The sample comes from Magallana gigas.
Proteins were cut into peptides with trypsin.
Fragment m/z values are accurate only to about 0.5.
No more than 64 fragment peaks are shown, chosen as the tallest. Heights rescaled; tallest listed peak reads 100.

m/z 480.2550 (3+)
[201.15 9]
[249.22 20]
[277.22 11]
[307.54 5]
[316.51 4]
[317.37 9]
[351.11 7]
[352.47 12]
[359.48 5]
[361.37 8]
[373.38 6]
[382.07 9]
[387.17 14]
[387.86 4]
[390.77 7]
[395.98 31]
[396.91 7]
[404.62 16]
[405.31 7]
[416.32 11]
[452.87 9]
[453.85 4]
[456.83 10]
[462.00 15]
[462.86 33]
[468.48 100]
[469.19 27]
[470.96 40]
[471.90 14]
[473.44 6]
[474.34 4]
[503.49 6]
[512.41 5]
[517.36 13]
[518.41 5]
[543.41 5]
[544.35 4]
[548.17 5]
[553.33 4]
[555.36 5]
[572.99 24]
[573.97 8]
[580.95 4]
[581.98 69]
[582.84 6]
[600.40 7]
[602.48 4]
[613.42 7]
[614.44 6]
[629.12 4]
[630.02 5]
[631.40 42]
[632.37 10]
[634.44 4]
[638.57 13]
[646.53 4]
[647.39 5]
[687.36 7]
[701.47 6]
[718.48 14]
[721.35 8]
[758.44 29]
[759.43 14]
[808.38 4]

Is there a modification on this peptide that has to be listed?
No, none to report.

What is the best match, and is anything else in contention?
YLKDNSSNTVVAK, 99%

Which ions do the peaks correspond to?
* 201.15 = y2-17
* 249.22 = a2
* 277.22 = b2
* 317.37 = y3
* 361.37 = b6^2
* 395.98 = b7-18^2
* 404.62 = b7^2
* 405.31 = b3
* 416.32 = y4
* 452.87 = b8-18^2
* 462.00 = b8^2
* 512.41 = b9^2
* 517.36 = y5
* 518.41 = y5 13C
* 572.99 = y11-18^2
* 581.98 = y11^2
* 613.42 = y6-18
* 631.40 = y6
* 632.37 = y6 13C
* 634.44 = b5
* 638.57 = y12^2
* 718.48 = y7
* 721.35 = b6
* 808.38 = b7

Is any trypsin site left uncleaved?
1 missed: after K3.

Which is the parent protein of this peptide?
Receptor protein-tyrosine kinase (A0A8W8M852), residues 979 to 991; the same sequence is also encoded elsewhere (other genes: 2).

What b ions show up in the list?
b2, b3, b5, b6, b7, b8 and b9.